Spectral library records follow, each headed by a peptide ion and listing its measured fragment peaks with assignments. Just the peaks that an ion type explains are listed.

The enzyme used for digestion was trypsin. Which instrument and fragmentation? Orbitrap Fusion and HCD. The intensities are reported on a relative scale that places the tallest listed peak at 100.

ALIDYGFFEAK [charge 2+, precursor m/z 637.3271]
  120.081 20 immonium F
  129.102 17 y1-H2O
  130.086 5 y1-NH3
  136.076 25 immonium Y
  147.113 7 y1
  157.134 100 a2
  185.128 64 b2
  199.181 14 internal LI-CO
  201.123 13 y2-NH3
  218.150 14 y2
  227.175 6 internal LI
  229.118 16 internal ID
  277.118 7 internal FE
  279.098 4 internal DY
  298.212 4 b3
  329.183 9 y3-H2O
  336.119 6 internal DYG
  342.203 7 internal LID
  347.191 12 y3
  348.155 5 internal FEA
  352.165 4 internal GFF
  368.160 6 internal YGF
  413.238 6 b4
  481.210 7 internal GFFE
  483.188 7 internal DYGF
  494.261 21 y4
  641.329 8 y5
  698.349 42 y6
  861.413 52 y7
  976.439 86 y8
  1089.525 51 y9
Probability correct: 0.99

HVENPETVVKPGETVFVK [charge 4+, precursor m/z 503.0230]
  120.081 28 immonium F
  129.102 59 y1-H2O
  130.086 12 y1-NH3
  147.113 24 y1
  171.149 9 internal VV-CO
  173.129 32 internal TV-CO
  183.113 6 internal TV-H2O
  197.128 6 y3^2
  199.107 7 internal PE-CO
  199.144 5 internal VV
  201.123 35 internal TV
  209.140 14 a2
  227.102 9 internal PE
  228.170 13 y2-H2O
  237.135 23 b2
  246.181 6 y2
  343.160 8 internal VEN
  345.148 11 b6-NH3^2
  348.166 10 b3-H2O
  366.177 9 b3
  393.249 7 y3
  438.745 9 y8^2
  452.225 6 a4
  480.220 100 b4
  552.324 5 y10^2
  652.385 20 y12^2
  707.897 6 y13-H2O^2
  779.432 5 y7
  876.481 55 y8
Probability correct: 0.99

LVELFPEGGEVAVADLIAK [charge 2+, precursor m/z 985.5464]
  120.081 19 immonium F
  129.102 10 y1-H2O
  147.113 11 y1
  185.165 32 a2
  201.124 8 y2-NH3
  213.160 39 b2
  215.139 10 internal EL-CO
  218.150 12 y2
  227.102 11 internal PE
  229.118 9 internal VE
  233.165 9 internal LF-CO
  243.134 15 internal EL
  244.093 8 internal EGG
  261.160 17 internal LF
  331.234 7 y3
  342.202 100 b3
  390.202 17 internal ELF
  427.291 13 y4-NH3
  444.319 9 y4
  455.286 31 b4
  470.187 9 internal PEGGE
  489.270 15 internal VELF
  574.358 7 a5
  602.355 9 b5
  630.382 14 y6
  684.871 13 y14^2
  758.406 9 y15^2
  800.485 8 y8
  1152.590 13 b11-H2O
  1368.737 62 y14
  1369.739 76 y14+i
  1515.793 13 y15
  1516.802 15 y15+i
Probability correct: 0.99

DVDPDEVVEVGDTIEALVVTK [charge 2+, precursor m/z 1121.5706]
  147.113 9 y1
  185.091 13 internal DP-CO
  187.107 16 a2
  213.087 25 internal DP
  229.118 14 internal EV
  248.160 17 y2
  328.113 15 internal DPD
  330.130 20 b3
  342.129 62 internal PDE
  347.229 21 y3
  441.197 56 internal PDEV
  446.297 17 y4
  457.156 28 internal DPDE
  540.267 17 internal PDEVV
  542.209 11 b5
  630.417 15 y6
  669.305 20 internal PDEVVE
  671.252 44 b6
  759.459 11 y7
  770.317 52 b7
  869.382 22 b8
  872.544 12 y8
  973.592 13 y9
  998.432 17 b9
  1088.622 14 y10
  1145.641 100 y11
  1244.703 28 y12
  1245.711 30 y12+i
  1373.753 37 y13
  1374.754 41 y13+i
  1472.829 37 y14
  1571.881 15 y15
Probability correct: 0.99